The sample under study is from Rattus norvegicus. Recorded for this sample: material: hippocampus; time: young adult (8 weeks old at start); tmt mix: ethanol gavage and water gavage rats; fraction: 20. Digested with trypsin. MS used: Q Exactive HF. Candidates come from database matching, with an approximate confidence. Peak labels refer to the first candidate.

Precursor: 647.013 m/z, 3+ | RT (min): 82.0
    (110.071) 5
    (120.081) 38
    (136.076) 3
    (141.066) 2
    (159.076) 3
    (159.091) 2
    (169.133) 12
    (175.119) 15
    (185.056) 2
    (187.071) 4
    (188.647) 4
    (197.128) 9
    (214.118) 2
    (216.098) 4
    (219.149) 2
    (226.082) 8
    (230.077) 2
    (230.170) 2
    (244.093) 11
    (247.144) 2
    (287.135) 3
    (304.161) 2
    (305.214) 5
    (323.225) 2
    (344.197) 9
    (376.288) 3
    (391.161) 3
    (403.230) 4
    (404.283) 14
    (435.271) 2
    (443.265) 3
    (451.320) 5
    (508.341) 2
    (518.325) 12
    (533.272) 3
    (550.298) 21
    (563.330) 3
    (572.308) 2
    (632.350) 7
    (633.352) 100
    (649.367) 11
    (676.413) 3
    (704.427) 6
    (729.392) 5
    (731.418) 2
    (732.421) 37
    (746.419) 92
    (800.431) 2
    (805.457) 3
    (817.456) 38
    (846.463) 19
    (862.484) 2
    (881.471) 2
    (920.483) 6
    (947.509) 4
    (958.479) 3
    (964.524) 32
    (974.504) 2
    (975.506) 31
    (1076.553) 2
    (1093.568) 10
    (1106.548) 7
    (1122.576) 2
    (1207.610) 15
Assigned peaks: 175.119 is y1+ +R; 304.161 is y2+ +E; 403.230 is y3+ +V; 550.298 is y4+ +F; 649.367 is y5+ +V; 746.419 is y6+ +P; 817.456 is y7+ +A; 964.524 is y8+ +F; 1093.568 is y9+ +E; 1207.610 is y10+ +N; 404.283 is b1+ +(tmtpro)-V; 518.325 is b2+ +N; 633.352 is b3+ +D; 732.421 is b4+ +V; 846.463 is b5+ +N; 975.506 is b6+ +E; 1122.576 is b7+ +F; 287.135 is y2-NH3+; 533.272 is y4-NH3+; 729.392 is y6-NH3+; 800.431 is y7-NH3+; 958.479 is b6-NH3+; 376.288 is a1+; 704.427 is a4+; 947.509 is a6+; 169.133 is int. PV-CO; 197.128 is int. PV; 214.118 is int. VN; 216.098 is int. NE-CO; 219.149 is int. VF-CO; 226.082 is int. NE-H2O; 230.077 is int. ND; 244.093 is int. NE; 247.144 is int. VF; 344.197 is int. PVF; 391.161 is int. NEF; 443.265 is int. PVFV; 572.308 is int. PVFVE; 120.081 is immonium F; 305.214 is whole tag
Assignment: (tmtpro)-VNDVNEFAPVFVER (high, 99%)
Calculated monoisotopic mass: 1938.0172 Da | Protein match: Calsyntenin-3 (Clstn3, Q8R553) | Protein's organism: Rattus norvegicus | Measured neutral mass: 1938.017 Da